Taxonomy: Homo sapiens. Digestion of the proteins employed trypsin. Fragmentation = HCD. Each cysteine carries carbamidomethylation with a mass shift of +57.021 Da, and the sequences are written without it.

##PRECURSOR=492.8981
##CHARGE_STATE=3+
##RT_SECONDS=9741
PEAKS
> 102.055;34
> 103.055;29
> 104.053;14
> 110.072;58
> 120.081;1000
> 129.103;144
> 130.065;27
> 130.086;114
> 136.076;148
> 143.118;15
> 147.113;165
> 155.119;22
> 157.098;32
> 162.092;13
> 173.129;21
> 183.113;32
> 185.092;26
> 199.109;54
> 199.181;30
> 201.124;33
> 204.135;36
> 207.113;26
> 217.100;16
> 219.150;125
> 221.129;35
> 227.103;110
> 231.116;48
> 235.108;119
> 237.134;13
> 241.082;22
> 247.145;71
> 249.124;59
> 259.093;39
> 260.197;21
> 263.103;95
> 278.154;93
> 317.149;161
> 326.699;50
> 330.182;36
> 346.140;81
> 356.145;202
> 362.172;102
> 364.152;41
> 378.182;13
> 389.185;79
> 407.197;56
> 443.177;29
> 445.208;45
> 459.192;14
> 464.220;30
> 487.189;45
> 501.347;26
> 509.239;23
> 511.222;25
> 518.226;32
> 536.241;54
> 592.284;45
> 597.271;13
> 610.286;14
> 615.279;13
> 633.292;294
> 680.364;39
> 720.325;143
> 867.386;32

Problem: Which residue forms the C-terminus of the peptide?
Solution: It is lysine (K).

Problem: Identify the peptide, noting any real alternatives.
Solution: {"VFDFTFSPEEMK": "99%"}

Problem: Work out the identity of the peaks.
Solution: 120.081 = Imm-F, 633.292 = y5, 356.145 = internal PEE, 147.113 = y1, 317.149 = y5^2+, 129.103 = y1-18, 720.325 = y6, 219.150 = a2, 235.108 = internal FS, 130.086 = y1-17, 227.103 = internal PE, 362.172 = b3, 263.103 = internal FD, 278.154 = y2, 346.140 = internal DFT-18, 389.185 = y3-18, 247.145 = b2, 249.124 = internal FT, 407.197 = y3, 199.109 = internal PE-28, 536.241 = y4, 487.189 = internal PEEM, 364.152 = internal DFT, 259.093 = internal EE, 221.129 = internal FT-28, 102.055 = Imm-E, 157.098 = internal SP-28, 867.386 = y7, 518.226 = y4-18, 443.177 = internal SPEE, 207.113 = internal FS-28, 185.092 = internal SP, 511.222 = internal FDFT, 509.239 = b4, 241.082 = internal EE-18, 104.053 = Imm-M, 610.286 = b5, 615.279 = y5-18